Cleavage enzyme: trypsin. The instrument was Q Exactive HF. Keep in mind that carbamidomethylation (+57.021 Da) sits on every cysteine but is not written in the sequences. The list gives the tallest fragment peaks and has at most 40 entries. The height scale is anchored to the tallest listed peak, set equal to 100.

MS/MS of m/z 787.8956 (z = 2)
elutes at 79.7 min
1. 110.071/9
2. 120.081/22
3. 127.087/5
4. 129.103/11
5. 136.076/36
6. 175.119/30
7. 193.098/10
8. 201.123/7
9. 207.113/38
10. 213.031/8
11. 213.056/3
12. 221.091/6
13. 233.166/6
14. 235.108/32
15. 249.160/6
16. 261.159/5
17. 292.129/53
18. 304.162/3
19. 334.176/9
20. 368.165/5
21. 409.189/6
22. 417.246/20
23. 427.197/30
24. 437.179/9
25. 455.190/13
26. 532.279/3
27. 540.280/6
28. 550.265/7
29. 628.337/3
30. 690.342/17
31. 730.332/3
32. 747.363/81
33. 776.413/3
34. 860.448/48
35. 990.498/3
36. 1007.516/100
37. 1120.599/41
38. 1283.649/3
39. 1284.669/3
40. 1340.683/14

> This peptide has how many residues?
14 amino acid residues.

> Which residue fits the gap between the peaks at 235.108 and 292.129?
The residue matching the gap of 57.021 is glycine (G), residue mass 57.021.

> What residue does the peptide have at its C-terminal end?
Arginine (R).

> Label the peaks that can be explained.
120.081: imm(F), 136.076: imm(Y), 175.119: y1, 193.098: int. GY-CO, 207.113: a2, 221.091: int. GY, 233.166: int. IF-CO, 235.108: b2, 261.159: int. IF, 292.129: b3, 304.162: y2, 334.176: int. GYI, 417.246: y3, 427.197: a4, 437.179: b4-H2O, 455.190: b4, 550.265: b5-H2O, 690.342: y6, 730.332: y7-NH3, 747.363: y7, 860.448: y8, 990.498: y9-NH3, 1007.516: y9, 1120.599: y10, 1340.683: y12

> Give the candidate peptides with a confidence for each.
SFGYIFLGGTDLER
P(correct): 99%

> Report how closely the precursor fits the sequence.
The error is -0.6 ppm relative to the theoretical m/z of 787.8961.